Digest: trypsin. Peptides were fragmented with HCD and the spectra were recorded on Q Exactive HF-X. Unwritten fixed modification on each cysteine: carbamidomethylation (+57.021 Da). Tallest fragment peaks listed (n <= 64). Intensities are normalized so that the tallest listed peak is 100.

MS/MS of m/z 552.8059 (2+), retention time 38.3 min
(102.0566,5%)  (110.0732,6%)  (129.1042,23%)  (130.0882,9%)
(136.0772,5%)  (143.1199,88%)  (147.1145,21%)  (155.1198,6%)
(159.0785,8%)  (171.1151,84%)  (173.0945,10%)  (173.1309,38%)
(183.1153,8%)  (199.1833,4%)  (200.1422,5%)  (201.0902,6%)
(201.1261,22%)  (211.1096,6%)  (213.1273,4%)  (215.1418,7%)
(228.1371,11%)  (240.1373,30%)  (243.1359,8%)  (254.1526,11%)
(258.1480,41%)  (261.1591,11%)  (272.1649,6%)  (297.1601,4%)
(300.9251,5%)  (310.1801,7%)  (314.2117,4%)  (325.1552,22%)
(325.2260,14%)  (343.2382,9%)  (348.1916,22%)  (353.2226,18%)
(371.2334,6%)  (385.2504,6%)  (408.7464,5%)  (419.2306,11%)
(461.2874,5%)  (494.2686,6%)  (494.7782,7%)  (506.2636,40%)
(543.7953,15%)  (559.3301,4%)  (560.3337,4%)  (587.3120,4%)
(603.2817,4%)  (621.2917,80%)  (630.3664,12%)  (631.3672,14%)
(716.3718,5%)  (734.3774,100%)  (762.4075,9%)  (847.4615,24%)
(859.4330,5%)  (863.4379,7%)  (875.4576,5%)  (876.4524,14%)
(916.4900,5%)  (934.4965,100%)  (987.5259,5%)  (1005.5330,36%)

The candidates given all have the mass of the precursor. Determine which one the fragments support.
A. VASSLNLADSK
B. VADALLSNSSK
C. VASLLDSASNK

Best fit: C
Matched b and y fragment ions: 6 for A, 4 for B and 13 for C.

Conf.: very high, 99%
Marked peaks:
934.4965	y9
734.3774	y7
143.1199	a2
171.1151	b2
621.2917	y6
258.1480	b3
506.2636	y5
173.1309	internal SL-CO
1005.5330	y10
240.1373	b3-H2O
847.4615	y8
129.1042	y1-H2O
201.1261	internal SL
348.1916	y3
147.1145	y1
353.2226	b4-H2O
543.7953	prec-H2O++
419.2306	y4
261.1591	y2
254.1526	internal ASL-H2O
130.0882	y1-NH3
343.2382	a4
183.1153	internal SL-H2O
159.0785	internal AS
371.2334	b4
494.2686	y10-H2O++
272.1649	internal ASL
385.2504	internal ASLL
716.3718	y7-H2O
916.4900	y9-H2O
987.5259	y10-H2O
603.2817	y6-H2O
314.2117	internal SLL